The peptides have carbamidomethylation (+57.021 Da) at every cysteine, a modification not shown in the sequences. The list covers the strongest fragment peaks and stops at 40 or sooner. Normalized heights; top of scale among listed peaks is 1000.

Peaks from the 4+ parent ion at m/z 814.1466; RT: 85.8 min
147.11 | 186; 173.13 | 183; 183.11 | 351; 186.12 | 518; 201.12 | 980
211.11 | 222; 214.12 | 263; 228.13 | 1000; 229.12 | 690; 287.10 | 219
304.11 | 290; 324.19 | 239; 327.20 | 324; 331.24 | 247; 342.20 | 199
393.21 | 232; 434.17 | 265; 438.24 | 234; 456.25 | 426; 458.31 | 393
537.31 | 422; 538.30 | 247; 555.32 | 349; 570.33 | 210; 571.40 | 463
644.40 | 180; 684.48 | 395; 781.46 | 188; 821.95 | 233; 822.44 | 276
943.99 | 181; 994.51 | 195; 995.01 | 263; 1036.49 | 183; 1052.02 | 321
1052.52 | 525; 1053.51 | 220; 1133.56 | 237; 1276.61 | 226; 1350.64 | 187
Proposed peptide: EVLNVFGNDYDTEDGTGVRDYIHVVDLAK
Assignment confidence: confident, 99%
PTMs: none
Elemental formula: C143H217N37O50
Precursor error: -0.1 ppm
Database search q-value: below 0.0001
Taxon: Bos taurus
Fragment assignments:
mz,ion
228.13,int(LN)
201.12,a2
229.12,b2
1052.52,y19++ isotope
186.12,int(NV-CO)
456.25,b4
537.31,b5-H2O
555.32,b5
327.20,int(VLN)
1052.02,y19++
434.17,int(FGND)
995.01,y18++ isotope
214.12,int(NV)
331.24,y3
538.30,b5-NH3
324.19,b3-H2O
1133.56,y20++
438.24,b4-H2O
821.95,y15++
1276.61,y23++
211.11,b2-H2O
287.10,int(GND)
342.20,b3
994.51,y18++
781.46,y7
147.11,y1
1036.49,b28+++
943.99,y17++
644.40,y6

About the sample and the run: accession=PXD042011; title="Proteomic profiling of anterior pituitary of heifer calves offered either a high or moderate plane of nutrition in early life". Source organism: Bos taurus. Recorded for this sample: material: anterior pituitary; treatment: high plane of nutrition; time: 21 weeks of age. Protein cleavage by trypsin. Fragment spectra were generated by HCD and measured on Q Exactive HF.